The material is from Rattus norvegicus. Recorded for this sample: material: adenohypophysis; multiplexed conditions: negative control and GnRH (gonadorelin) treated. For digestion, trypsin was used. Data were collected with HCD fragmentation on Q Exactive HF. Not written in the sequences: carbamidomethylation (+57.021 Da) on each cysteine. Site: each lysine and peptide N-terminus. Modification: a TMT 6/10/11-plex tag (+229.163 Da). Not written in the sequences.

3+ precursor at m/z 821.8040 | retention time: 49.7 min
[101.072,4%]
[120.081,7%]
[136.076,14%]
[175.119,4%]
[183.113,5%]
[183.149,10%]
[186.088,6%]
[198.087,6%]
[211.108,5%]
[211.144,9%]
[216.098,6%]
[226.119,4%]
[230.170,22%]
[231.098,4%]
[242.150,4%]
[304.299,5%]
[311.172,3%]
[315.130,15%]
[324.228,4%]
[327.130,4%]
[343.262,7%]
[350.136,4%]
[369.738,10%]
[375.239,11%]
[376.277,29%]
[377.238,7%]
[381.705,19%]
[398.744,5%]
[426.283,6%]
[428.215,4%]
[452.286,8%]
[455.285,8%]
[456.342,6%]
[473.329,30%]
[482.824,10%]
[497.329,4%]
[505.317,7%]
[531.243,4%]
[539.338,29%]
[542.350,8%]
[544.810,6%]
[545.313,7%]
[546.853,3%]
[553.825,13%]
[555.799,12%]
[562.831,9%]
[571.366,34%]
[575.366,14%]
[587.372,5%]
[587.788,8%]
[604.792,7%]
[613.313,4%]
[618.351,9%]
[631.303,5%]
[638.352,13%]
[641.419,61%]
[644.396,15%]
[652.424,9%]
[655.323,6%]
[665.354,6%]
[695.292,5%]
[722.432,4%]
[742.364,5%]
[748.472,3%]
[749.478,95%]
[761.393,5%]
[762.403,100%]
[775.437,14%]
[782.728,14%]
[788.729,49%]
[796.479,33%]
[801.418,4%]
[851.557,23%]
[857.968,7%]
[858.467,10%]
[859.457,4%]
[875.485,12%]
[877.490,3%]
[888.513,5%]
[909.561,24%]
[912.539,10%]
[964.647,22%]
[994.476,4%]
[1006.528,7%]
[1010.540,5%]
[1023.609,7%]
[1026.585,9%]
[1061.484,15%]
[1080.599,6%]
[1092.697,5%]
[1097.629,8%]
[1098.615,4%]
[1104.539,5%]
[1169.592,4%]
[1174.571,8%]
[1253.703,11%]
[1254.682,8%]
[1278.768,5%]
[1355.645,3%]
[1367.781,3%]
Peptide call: LLDPQINTEIANYPIYK [0.99]
Molecular formula: C109[13C]8H185N23[15N]2O32
Theoretical neutral mass: 2462.3827 Da
Mass error: +3.0 ppm
Bonds covered: 13 of 16
Order not shown by the fragments: L1-L2, P4-Q5, T8-E9
Annotation:
- y_1, 376.277
- y_2, 539.338
- y_3, 652.424
- y_4, 749.478
- y_4^2+, 375.239
- y_5, 912.539
- y_6, 1026.585
- y_7, 1097.629
- b_2, 456.342
- b_3, 571.366
- b_5, 796.479
- b_6, 909.561
- b_7, 1023.609
- b_9, 1253.703
- y_7-NH3, 1080.599
- internal-EIAN, 428.215
- Q immonium, 101.072
- Y immonium, 136.076
- cleaved tag, 230.170
Likely interfering peptide: YFDSFGDLSSASAIMGNPK/3 at m/z 822.42, with y_2 473.329, y_3 587.372, y_4 644.396, b_4 742.364, y_5 775.437, b_7 1061.484, b_8 1174.571